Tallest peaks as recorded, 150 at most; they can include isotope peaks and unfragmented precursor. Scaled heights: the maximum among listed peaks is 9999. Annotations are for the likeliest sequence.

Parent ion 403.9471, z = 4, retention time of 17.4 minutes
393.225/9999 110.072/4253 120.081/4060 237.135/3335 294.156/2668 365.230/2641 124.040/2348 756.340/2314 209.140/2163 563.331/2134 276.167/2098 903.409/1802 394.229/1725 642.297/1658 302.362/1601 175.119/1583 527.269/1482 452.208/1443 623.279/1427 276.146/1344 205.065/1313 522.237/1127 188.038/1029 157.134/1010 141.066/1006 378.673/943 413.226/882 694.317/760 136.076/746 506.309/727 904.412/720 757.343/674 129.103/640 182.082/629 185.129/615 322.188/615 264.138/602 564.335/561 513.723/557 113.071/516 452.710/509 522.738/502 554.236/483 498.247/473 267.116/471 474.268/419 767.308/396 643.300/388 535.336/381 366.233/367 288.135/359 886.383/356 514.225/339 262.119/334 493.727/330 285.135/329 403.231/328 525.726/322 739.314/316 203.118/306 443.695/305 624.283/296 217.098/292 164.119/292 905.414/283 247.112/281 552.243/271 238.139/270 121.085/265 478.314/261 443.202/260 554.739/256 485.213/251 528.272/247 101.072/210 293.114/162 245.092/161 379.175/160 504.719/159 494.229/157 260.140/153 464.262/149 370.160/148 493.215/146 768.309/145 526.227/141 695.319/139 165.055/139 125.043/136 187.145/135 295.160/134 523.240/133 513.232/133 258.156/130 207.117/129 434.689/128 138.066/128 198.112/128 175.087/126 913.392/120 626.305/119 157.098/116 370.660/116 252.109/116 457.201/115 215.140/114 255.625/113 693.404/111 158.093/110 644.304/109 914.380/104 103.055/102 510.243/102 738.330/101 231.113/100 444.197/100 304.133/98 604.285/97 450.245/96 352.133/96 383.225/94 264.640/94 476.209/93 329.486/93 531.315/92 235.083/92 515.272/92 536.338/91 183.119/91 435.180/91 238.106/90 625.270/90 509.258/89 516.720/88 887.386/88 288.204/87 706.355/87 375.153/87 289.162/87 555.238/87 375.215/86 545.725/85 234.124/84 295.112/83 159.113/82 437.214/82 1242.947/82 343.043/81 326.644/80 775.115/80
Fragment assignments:
m/z 175.12: y1
m/z 276.17: y2
m/z 413.23: y3
m/z 207.12: y3^2
m/z 527.27: y4
m/z 264.14: y4^2
m/z 642.30: y5
m/z 756.34: y6
m/z 378.67: y6^2
m/z 903.41: y7
m/z 452.21: y7^2
m/z 525.73: y8^2
m/z 554.24: y9^2
m/z 237.14: b2
m/z 294.16: b3
m/z 393.23: b4
m/z 506.31: b5
m/z 563.33: b6
m/z 158.09: y1-NH3
m/z 258.16: y2-H2O
m/z 198.11: y3-H2O^2
m/z 509.26: y4-H2O
m/z 510.24: y4-NH3
m/z 255.63: y4-NH3^2
m/z 625.27: y5-NH3
m/z 738.33: y6-H2O
m/z 739.31: y6-NH3
m/z 370.16: y6-NH3^2
m/z 886.38: y7-NH3
m/z 443.20: y7-H2O^2
m/z 443.70: y7-NH3^2
m/z 493.73: y8-CH4SO^2
m/z 516.72: y8-H2O^2
m/z 522.24: y9-CH4SO^2
m/z 545.73: y9-NH3^2
m/z 276.15: b3-H2O
m/z 375.22: b4-H2O
m/z 209.14: a2
m/z 365.23: a4
m/z 478.31: a5
m/z 535.34: a6
m/z 129.10: int VG-CO
m/z 157.10: int VG
m/z 205.07: int GM(+15.99)
m/z 234.12: int FN-CO
m/z 252.11: int NH
m/z 262.12: int FN
m/z 267.12: int M(+15.99)F-CO
m/z 295.11: int M(+15.99)F
m/z 352.13: int GM(+15.99)F
m/z 110.07: H immonium
m/z 120.08: F immonium
m/z 121.09: F immonium 13C
m/z 238.14: b2 13C
m/z 264.64: y4^2 13C
m/z 295.16: b3 13C
m/z 366.23: a4 13C
m/z 370.66: y6-NH3^2 13C
m/z 379.18: y6^2 13C
m/z 394.23: b4 13C
m/z 444.20: y7-NH3^2 13C
m/z 452.71: y7^2 13C
m/z 494.23: y8-CH4SO^2 13C
m/z 522.74: y9-CH4SO^2 13C
m/z 523.24: y9-CH4SO^2 13C2
m/z 526.23: y8^2 13C
m/z 528.27: y4 13C
m/z 536.34: a6 13C
m/z 554.74: y9^2 13C
m/z 555.24: y9^2 13C2
m/z 564.34: b6 13C
m/z 643.30: y5 13C
m/z 644.30: y5 13C2
m/z 757.34: y6 13C
m/z 887.39: y7-NH3 13C
m/z 904.41: y7 13C
m/z 905.41: y7 13C2
Candidates, best first:
1) HVGVLGM(+15.99)FNDNHTR, probability 99%
PTMs: oxidation on M7
Chemical formula: C68H105N23O21S
Calculated monoisotopic mass: 1611.7576 Da
Precursor mass error: +1.0 ppm
Precursor neutral mass: 1611.759 Da
Cleavage: one end was not made by the enzyme
Residues the ladder does not order: H1-V2

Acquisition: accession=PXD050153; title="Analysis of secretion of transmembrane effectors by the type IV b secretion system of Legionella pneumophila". Biological source: Legionella pneumophila. Cleavage enzyme: trypsin. MS2 spectra: HCD, acquired on Q Exactive.